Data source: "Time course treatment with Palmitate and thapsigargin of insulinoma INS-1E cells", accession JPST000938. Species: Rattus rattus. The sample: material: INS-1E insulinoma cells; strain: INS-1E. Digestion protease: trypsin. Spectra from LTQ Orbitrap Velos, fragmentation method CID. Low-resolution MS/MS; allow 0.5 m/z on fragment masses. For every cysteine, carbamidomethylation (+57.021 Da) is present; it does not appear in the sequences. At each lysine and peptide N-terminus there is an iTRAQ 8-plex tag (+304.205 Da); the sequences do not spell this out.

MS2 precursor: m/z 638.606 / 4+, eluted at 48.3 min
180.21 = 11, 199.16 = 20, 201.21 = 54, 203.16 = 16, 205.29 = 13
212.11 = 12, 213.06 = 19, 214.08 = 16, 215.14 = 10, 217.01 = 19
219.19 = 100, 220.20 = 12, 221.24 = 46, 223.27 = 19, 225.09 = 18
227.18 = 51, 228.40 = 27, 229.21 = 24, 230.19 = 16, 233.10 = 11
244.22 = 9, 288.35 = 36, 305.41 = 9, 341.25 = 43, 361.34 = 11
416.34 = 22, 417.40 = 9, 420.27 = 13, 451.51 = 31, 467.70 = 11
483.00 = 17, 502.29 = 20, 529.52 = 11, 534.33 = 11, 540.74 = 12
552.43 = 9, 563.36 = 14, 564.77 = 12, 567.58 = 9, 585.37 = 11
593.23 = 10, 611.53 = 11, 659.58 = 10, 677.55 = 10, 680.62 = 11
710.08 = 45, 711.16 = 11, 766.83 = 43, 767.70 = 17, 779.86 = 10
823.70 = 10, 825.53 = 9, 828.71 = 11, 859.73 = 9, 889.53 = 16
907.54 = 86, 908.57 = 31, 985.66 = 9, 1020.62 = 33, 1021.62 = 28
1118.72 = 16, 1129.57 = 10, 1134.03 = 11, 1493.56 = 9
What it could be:
1) DLKPENILLDDNM[+15.9949]QIR (0.99)
Elemental formula: C96[13C]14H187N29[15N]2O35S
Intensity explained: 27%
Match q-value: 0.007
Neutral mass: 2550.395 Da
Order not shown by the fragments: L2-I7, I15-R16
Fragment matches: 288.35 y2 | 416.34 y3 | 420.27 b1 | 563.36 y4 | 567.58 y9(2+) | 677.55 y5 | 710.08 b7(2+) | 766.83 b8(2+) | 889.53 y7-18 | 907.54 y7 | 908.57 y7 isotope | 1020.62 y8